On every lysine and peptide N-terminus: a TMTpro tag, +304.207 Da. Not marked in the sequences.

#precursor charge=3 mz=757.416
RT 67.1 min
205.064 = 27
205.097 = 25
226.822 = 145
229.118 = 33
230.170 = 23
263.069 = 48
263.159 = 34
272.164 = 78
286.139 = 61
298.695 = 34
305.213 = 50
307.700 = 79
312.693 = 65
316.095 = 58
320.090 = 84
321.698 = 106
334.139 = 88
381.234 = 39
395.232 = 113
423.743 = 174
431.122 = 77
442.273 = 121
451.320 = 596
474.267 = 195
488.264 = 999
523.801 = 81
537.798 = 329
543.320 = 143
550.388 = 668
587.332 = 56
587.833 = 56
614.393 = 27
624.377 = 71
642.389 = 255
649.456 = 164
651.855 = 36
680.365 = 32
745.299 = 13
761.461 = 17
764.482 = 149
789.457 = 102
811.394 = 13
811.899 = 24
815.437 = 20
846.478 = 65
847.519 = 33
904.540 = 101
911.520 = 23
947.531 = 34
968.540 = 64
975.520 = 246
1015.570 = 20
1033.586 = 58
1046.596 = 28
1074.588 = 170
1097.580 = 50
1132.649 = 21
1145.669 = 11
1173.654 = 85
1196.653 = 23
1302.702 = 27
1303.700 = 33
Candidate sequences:
  HTVFGEVVEGM(ox)DVVK (0.99)
Molecular formula: C89[13C]14H166N20[15N]4O30S; Explained intensity: 88%; Bonds covered: 14 of 14; Protein match: Peptidyl-prolyl cis-trans isomerase (ppiA, Q6MRB4); Species: Bdellovibrio bacteriovorus; Observed mass: 2269.226 Da
Assignments:
488.264  b6(2+)
550.388  y2
451.320  y1
537.798  b7(2+)
642.389  b3
975.520  b6
423.743  b5(2+)
1074.588  b7
649.456  y3
764.482  y4
543.320  b2
442.273  b1
395.232  b4(2+)
321.698  b3(2+)
789.457  b4
904.540  y6-CH4SO
334.139  internal FGE
1173.654  b8
320.090  internal GM(ox)D
272.164  b2(2+)
624.377  b3-H2O
312.693  b3-H2O(2+)
846.478  b5
968.540  y6
286.139  internal GEV
1033.586  y7-CH4SO
587.332  b8(2+)
587.833  b8(2+) 13C
305.213  intact tag
1097.580  y7
263.069  internal M(ox)D
651.855  b9(2+)
947.531  a6
263.159  b2-H2O(2+)
229.118  internal EV
1303.700  b9 13C
847.519  y5-CH4SO
680.365  b10(2+)
1046.596  a7
614.393  a3
1302.702  b9
205.064  internal GM(ox)
205.097  internal FG
811.899  b12(2+) 13C
911.520  y5
1196.653  y8
1132.649  y8-CH4SO
761.461  a4
811.394  b12(2+)
1145.669  a8

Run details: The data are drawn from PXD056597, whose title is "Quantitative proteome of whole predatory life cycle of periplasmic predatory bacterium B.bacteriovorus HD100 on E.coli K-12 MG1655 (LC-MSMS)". Organism of origin: Bdellovibrio bacteriovorus HD100. The sample: strain: HD100 and K-12 MG1655; material: cell pellet; genotype: wild type; medium: Ca/HEPES buffer. Digestion enzyme: trypsin. Instrument for these spectra: Orbitrap Fusion Lumos.